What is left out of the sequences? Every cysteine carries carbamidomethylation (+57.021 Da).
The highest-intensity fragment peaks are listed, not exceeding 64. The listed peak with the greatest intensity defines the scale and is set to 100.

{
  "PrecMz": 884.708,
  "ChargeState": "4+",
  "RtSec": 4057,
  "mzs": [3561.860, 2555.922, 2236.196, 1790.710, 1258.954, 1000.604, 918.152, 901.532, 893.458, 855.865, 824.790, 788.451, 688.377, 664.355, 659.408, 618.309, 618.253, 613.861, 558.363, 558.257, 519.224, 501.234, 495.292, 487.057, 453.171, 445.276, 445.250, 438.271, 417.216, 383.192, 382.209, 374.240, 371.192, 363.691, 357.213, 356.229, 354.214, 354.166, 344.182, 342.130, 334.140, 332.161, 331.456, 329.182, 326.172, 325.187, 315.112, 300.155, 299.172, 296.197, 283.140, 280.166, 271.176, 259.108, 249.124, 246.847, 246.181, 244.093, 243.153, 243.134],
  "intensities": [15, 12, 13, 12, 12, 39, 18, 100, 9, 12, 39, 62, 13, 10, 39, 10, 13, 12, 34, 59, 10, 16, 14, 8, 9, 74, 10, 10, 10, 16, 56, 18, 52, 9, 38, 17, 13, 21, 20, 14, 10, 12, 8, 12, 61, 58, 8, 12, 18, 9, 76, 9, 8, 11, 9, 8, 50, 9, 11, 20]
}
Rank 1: QLEFGLFDFTLHTTYDPEVGPQVLETLAQVK (confidence 0.90)
Calculated monoisotopic mass: 3534.7923 Da | Intensity explained: 71% | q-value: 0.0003 | Order taken from the database: Q1-E3, F4-Q22, V30-K31
Marked peaks: 246.181 y2+, 374.240 y3+, 445.276 y4+, 558.363 y5+, 659.408 y6+, 788.451 y7+, 901.532 y8+, 1000.604 y9+, 371.192 b3+, 356.229 y3-H2O+, 357.213 y3-NH3+, 354.166 b3-NH3+, 501.234 b4-NH3+, 558.257 b5-NH3+, 243.134 internal LE, 249.124 internal FT, 283.140 internal GPQ, 299.172 internal AQV, 325.187 internal PQV, 326.172 internal PEV, 334.140 internal EFG, 342.130 internal DPE, 344.182 internal LET, 382.209 internal VGPQ, 383.192 internal PEVG, 438.271 internal PQVL

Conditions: The material is from Vibrio anguillarum. The study examines how the fish pathogen Vibrio anguillarum adapts its proteome to conditions mimicking vibriosis: growth phase, oxidative stress, iron limitation and exposure to salmon serum (complement). Cell pellets and secretomes were profiled by label-free proteomics. Protein cleavage by trypsin. Instrument: Q Exactive; fragmentation: HCD.